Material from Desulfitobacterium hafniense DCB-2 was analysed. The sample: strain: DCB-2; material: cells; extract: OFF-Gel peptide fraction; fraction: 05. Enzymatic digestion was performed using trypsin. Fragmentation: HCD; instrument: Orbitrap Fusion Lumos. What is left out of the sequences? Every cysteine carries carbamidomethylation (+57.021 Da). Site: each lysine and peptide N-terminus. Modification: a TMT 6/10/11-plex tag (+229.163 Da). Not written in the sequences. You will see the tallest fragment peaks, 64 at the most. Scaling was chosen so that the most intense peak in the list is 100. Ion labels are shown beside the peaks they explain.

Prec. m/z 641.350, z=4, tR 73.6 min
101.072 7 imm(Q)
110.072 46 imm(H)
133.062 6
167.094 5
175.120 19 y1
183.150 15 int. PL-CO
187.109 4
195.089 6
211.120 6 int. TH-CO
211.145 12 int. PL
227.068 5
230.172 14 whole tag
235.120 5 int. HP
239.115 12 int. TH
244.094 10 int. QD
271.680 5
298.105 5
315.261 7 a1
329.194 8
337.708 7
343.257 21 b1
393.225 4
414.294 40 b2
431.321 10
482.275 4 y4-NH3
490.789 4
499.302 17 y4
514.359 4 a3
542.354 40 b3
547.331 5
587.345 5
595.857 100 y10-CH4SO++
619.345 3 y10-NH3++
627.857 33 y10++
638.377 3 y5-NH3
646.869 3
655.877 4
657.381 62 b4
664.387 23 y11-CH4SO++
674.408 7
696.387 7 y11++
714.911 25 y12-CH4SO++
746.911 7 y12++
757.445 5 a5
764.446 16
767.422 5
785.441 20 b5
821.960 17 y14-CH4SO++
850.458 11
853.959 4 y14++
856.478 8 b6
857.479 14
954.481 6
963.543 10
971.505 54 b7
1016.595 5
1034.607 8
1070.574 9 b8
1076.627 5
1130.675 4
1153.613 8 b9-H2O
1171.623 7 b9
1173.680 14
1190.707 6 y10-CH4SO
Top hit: LAQDQADVTHPLLM(+15.99)ERPVQR
Match confidence: firm, 99%
PTMs: oxidation on M14 | Molecular formula: C107[13C]4H185N32[15N]O34S | Theoretical neutral mass: 2561.3587 Da | Cleavages seen: 12 of 19 | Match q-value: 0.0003 | Source protein: ATP synthase gamma chain (atpG, B8FZ35) | Location: 56-75 | Protein's organism: Desulfitobacterium hafniense | Measured neutral mass: 2561.371 Da